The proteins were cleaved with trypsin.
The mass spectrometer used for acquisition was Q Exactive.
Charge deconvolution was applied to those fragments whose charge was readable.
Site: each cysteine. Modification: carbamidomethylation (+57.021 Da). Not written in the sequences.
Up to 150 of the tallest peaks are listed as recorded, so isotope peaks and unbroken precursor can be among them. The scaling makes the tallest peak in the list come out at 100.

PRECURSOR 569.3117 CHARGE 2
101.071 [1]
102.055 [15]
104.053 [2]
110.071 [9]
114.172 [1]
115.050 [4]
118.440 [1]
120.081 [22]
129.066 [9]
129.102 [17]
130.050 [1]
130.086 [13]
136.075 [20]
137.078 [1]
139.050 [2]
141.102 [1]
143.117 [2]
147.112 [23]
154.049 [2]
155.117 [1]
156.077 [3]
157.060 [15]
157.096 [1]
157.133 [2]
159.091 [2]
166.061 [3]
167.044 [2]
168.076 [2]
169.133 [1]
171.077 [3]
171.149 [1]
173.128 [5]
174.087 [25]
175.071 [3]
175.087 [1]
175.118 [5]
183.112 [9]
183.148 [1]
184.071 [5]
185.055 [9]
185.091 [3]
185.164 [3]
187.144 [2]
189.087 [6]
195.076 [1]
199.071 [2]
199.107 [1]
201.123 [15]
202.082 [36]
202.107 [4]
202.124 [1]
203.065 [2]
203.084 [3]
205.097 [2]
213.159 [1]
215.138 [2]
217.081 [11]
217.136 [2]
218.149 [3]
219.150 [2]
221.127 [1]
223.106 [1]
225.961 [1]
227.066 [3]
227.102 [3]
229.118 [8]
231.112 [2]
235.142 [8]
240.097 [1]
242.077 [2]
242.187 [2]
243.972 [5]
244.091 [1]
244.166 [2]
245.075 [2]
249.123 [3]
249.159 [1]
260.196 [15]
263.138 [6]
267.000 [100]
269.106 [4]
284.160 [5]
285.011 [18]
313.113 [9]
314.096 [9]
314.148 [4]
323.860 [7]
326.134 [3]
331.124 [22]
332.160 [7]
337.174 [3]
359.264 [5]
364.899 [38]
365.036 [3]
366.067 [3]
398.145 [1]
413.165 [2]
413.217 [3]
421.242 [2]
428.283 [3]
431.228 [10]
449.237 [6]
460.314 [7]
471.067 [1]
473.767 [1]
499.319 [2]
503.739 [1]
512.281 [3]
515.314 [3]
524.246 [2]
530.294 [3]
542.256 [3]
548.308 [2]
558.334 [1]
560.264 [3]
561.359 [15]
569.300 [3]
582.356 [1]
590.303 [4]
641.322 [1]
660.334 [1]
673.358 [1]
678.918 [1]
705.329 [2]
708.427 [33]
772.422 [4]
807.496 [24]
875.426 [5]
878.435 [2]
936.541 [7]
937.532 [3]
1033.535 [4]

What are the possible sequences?
NSEVFTTVIK (confident)

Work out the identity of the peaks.
y1 at 147.112; y2 at 260.196; y3 at 359.264; y4 at 460.314; y5 at 561.359; y6 at 708.427; y7 at 807.496; y8 at 936.541; b2 at 202.082; b3 at 331.124; y1-H2O at 129.102; y1-NH3 at 130.086; y2-H2O at 242.187; b2-H2O at 184.071; b2-NH3 at 185.055; b3-H2O at 313.113; b3-NH3 at 314.096; b4-NH3 at 413.165; a2 at 174.087; int VFTT at 449.237; imm. E at 102.055; imm. F at 120.081

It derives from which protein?
Coatomer subunit beta' (DASC09_005770, A0AAV5QET5, Saccharomycopsis crataegensis), residues 318 to 327.

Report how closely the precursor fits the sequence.
By calculation the m/z is 569.3111, which means an error of +1.0 ppm.

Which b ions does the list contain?
b2 and b3.